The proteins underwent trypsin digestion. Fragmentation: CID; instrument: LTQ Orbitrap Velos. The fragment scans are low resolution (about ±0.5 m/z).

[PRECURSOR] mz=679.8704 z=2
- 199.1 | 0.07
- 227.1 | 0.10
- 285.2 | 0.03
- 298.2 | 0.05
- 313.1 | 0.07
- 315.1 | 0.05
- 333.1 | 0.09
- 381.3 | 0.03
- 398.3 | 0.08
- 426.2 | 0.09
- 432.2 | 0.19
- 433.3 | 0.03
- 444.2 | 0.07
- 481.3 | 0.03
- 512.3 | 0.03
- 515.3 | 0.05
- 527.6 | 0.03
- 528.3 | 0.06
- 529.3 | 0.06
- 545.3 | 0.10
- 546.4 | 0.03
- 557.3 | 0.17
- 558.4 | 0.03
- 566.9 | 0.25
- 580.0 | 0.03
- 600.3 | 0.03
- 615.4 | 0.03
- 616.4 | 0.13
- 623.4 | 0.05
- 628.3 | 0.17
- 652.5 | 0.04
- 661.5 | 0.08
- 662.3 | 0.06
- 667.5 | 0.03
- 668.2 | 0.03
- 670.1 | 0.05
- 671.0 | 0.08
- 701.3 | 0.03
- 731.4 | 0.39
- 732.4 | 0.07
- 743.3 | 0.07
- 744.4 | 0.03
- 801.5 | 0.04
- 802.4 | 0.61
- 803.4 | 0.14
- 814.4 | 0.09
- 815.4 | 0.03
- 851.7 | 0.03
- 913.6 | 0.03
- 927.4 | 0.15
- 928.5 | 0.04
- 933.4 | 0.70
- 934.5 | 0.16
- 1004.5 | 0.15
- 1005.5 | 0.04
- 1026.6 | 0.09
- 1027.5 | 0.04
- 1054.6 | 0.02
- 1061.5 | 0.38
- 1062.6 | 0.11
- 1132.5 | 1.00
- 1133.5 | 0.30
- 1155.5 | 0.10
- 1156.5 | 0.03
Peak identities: y3 +EGK 333.1; y4 +V 432.2; y5 +I 545.3; y6 +A 616.4; y7 +D 731.4; y8 +A 802.4; y9 +M 933.4; y10 +A 1004.5; y11 +G 1061.5; y12 +A 1132.5; y12++ 566.9; y13++ +I 623.4; b2 +LI 227.1; b3 +A 298.2; b5 +GA 426.2; b6 +M 557.3; b7 +A 628.3; b8 +D 743.3; b9 +A 814.4; b10 +I 927.4; b11 +V 1026.6; b12 +E 1155.5; y3-H2O 315.1; y5-NH3 528.3; a2 199.1; a5 398.3; a6 529.3; a7 600.3; parent-H2O++ 671.0; y4 isotope 433.3; y5 isotope 546.4; b6 isotope 558.4; y7 isotope 732.4; b8 isotope 744.4; y8 isotope 803.4; b9 isotope 815.4; b10 isotope 928.5; y9 isotope 934.5; y10 isotope 1005.5; b11 isotope 1027.5; y11 isotope 1062.6; y12 isotope 1133.5; b12 isotope 1156.5
Peptide call: LIAGAMADAIVEGK
Estimated probability: 99%
Competing matches: none in contention
Modified residues: none
Chemical formula: C59H103N15O19S
Precursor error: -0.9 ppm
Intensity explained: 89%
Cleavages seen: 12 of 13
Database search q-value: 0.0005
Order taken from the database: G13-K14